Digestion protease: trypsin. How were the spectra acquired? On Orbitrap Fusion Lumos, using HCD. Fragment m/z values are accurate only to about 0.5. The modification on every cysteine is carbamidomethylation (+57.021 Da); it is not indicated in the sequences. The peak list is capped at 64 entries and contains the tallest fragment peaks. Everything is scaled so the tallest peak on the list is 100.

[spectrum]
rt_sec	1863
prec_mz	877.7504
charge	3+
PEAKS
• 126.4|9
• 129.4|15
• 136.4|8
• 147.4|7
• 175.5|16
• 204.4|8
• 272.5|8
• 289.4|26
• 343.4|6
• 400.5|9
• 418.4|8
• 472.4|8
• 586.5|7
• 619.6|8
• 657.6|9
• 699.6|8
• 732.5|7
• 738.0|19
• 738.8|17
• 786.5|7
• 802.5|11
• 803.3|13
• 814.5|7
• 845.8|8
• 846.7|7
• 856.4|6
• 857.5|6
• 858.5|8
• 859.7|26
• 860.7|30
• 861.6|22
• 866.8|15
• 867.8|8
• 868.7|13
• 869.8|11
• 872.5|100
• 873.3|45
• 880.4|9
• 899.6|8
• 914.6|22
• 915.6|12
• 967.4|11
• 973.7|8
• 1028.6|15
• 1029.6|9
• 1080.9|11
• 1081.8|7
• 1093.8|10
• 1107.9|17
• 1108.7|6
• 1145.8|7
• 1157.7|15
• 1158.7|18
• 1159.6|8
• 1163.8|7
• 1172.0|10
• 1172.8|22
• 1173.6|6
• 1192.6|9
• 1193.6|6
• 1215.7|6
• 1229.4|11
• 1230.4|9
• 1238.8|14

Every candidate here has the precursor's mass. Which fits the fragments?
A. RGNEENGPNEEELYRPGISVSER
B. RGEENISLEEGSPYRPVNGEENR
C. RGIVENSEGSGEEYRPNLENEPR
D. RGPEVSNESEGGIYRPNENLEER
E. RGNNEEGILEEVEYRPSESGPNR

(B)

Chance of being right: 99%
Explained peaks: 136.4 imm. Y; 175.5 y1; 289.4 y2; 343.4 b3; 418.4 y3; 472.4 b4; 699.6 b6; 738.0 y13++; 786.5 b7; 802.5 y14++; 859.7 b15++; 899.6 b8; 914.6 y8; 915.6 y8 isotope; 967.4 y17++; 1028.6 b9; 1029.6 b9 isotope; 1080.9 y19++; 1107.9 b20++; 1157.7 b10; 1215.7 y10-H2O; 1229.4 b22++ or y22-H2O++